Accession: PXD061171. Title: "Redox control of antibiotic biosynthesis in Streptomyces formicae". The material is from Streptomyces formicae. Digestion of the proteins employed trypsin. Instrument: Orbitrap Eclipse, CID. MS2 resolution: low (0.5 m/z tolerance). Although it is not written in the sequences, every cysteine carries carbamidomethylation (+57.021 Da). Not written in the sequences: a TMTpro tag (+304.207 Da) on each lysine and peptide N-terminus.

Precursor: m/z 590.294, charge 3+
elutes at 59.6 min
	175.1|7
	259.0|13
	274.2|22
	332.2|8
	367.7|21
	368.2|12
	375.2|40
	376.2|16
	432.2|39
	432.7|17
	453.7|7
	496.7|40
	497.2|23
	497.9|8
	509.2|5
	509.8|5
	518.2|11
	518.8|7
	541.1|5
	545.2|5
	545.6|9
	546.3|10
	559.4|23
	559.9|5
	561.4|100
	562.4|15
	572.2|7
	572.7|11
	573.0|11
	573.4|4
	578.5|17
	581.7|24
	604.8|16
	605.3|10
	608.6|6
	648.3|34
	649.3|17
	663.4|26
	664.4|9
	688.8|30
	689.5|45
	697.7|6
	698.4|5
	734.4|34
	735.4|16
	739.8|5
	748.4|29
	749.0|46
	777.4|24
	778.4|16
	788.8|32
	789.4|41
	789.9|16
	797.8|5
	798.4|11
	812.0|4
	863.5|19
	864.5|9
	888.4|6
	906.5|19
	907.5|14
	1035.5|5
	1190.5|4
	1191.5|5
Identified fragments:
  175.1 y1
  274.2 y2
  375.2 y3
  648.3 y5
  777.4 y6
  906.5 y7
  453.7 y7++
  1035.5 y8
  518.2 y8++
  663.4 b4
  734.4 b5
  367.7 b5++
  863.5 b6
  432.2 b6++
  496.7 b7++
  604.8 b9++
  748.4 b11++
  798.4 b12++
  888.4 y7-H2O
  509.2 y8-H2O++
  1190.5 b9-H2O
  788.8 b12-H2O++
  561.4 b8++ or y4
  649.3 y5 isotope
  664.4 b4 isotope
  735.4 b5 isotope
  778.4 y6 isotope
  864.5 b6 isotope
  907.5 y7 isotope
Peptide: ATDAAEEESWTVR, very strong, 99%
Mods: only the fixed ones
Elemental formula: C69[13C]7H118N18[15N]2O28
Share of listed intensity explained: 57%
Bond coverage: 9 of 12
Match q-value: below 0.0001
Protein's organism: Streptomyces formicae
Order taken from the database: A1-A4